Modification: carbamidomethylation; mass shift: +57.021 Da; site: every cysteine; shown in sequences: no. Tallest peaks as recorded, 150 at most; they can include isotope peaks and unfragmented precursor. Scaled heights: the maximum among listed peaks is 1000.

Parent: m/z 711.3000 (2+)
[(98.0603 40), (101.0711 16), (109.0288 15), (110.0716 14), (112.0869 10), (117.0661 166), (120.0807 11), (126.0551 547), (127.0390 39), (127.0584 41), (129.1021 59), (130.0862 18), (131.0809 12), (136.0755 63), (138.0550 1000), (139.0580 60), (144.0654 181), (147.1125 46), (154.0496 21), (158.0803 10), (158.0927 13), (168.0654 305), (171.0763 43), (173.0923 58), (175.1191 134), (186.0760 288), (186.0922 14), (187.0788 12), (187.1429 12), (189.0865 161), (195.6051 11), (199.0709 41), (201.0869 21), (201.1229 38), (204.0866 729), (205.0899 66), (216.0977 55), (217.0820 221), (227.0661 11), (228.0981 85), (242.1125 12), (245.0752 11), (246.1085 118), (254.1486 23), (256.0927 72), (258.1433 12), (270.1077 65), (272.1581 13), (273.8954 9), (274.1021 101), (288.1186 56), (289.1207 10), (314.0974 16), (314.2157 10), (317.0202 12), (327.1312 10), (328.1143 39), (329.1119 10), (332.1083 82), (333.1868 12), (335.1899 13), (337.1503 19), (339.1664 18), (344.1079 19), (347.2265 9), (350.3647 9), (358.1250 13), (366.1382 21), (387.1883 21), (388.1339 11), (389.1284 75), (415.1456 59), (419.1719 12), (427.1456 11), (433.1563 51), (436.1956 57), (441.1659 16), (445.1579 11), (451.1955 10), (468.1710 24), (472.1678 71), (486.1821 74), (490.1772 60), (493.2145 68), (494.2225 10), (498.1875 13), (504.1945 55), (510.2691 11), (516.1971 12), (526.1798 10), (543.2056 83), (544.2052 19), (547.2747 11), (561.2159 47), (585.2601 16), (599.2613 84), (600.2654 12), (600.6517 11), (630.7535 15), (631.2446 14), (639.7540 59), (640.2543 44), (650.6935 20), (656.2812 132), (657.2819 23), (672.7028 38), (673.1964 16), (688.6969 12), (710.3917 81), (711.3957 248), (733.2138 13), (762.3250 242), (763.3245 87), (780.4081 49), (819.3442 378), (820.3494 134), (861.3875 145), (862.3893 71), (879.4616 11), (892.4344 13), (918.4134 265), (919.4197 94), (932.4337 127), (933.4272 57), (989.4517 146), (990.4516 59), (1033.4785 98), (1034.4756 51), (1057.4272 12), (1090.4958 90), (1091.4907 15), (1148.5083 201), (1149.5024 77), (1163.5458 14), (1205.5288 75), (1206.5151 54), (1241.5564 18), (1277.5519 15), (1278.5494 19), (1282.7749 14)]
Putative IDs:
  (carb)-TEDTAVYYCTR	90%
Molecular formula: C59H88N16O23S
Error: -5.2 ppm
Backbone bonds with an ion: 9 of 10
Order not shown by the fragments: C9-T10
Interpreted peaks: 175.1191 -> y1 | 436.1956 -> y3 | 599.2613 -> y4 | 762.3250 -> y5 | 861.3875 -> y6 | 932.4337 -> y7 | 1033.4785 -> y8 | 1148.5083 -> y9 | 1277.5519 -> y10 | 274.1021 -> b2 | 389.1284 -> b3 | 490.1772 -> b4 | 561.2159 -> b5 | 158.0927 -> y1-NH3 | 419.1719 -> y3-NH3 | 630.7535 -> y10-NH3^2+ | 256.0927 -> b2-H2O | 472.1678 -> b4-H2O | 543.2056 -> b5-H2O | 117.0661 -> a1 | 246.1085 -> a2 | 270.1077 -> int DTA-H2O | 288.1186 -> int DTA | 387.1883 -> int DTAV | 112.0869 -> imm(R-NH3) | 136.0755 -> imm(Y) | 289.1207 -> int DTA isotope | 544.2052 -> b5-H2O isotope | 600.2654 -> y4 isotope | 763.3245 -> y5 isotope | 862.3893 -> y6 isotope | 1034.4756 -> y8 isotope | 1149.5024 -> y9 isotope | 1278.5494 -> y10 isotope

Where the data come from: The material is from Homo sapiens. Experimental condition: material: serum antibodies; extract: desmoglein affinity column unbound fraction; method: LC-MS/MS, Q Exactive Plus. The digesting enzyme was trypsin. Fragmentation used: HCD.